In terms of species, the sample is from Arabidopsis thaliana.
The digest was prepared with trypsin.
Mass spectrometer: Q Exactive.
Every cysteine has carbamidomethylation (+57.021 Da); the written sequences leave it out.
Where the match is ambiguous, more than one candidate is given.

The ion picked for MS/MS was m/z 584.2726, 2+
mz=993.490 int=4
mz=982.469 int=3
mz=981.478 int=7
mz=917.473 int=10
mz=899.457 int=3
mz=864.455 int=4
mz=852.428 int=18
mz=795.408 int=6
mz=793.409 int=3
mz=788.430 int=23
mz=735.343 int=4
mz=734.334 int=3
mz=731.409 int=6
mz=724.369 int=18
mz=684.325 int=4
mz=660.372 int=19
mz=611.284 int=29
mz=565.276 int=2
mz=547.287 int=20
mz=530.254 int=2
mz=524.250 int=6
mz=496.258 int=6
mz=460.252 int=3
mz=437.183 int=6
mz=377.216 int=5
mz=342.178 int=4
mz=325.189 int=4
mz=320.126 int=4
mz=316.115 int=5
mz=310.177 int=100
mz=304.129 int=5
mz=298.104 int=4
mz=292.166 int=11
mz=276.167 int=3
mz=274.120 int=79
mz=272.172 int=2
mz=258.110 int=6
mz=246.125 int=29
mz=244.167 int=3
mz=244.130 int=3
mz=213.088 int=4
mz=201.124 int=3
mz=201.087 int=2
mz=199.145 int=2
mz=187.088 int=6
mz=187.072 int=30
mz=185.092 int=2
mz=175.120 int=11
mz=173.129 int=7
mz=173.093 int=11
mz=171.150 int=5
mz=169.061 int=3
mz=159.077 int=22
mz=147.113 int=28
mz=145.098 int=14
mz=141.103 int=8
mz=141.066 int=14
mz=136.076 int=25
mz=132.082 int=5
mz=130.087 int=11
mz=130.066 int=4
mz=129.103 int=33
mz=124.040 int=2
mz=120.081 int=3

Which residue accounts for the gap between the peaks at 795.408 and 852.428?
A residue mass of 57.021, that of glycine (G), matches the observed gap of 57.020.

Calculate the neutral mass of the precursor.
Evaluating 2 × (m/z − 1.00728) gives 1166.531 Da.

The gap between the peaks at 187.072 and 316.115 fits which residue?
The difference is 129.043, which corresponds to glutamate (E), residue mass 129.043.

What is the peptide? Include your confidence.
* GEEGALSM(+15.99)TTR, 99%

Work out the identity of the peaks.
159.077 a2 | 169.061 b2-H2O | 175.120 y1 | 187.072 b2 | 258.110 internal-EGA | 276.167 y2 | 298.104 b3-H2O | 316.115 b3 | 377.216 y3 | 460.252 y4-CH4SO | 524.250 y4 | 547.287 y5-CH4SO | 611.284 y5 | 660.372 y6-CH4SO | 724.369 y6 | 731.409 y7-CH4SO | 788.430 y8-CH4SO | 795.408 y7 | 852.428 y8 | 917.473 y9-CH4SO | 981.478 y9

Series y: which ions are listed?
y1, y2, y3, y4, y5, y6, y7, y8 and y9.

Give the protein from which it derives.
Anthranilate phosphoribosyltransferase (At1g70570, F4I5H7), residues 490 to 500 (other genes whose proteins hold it: 2).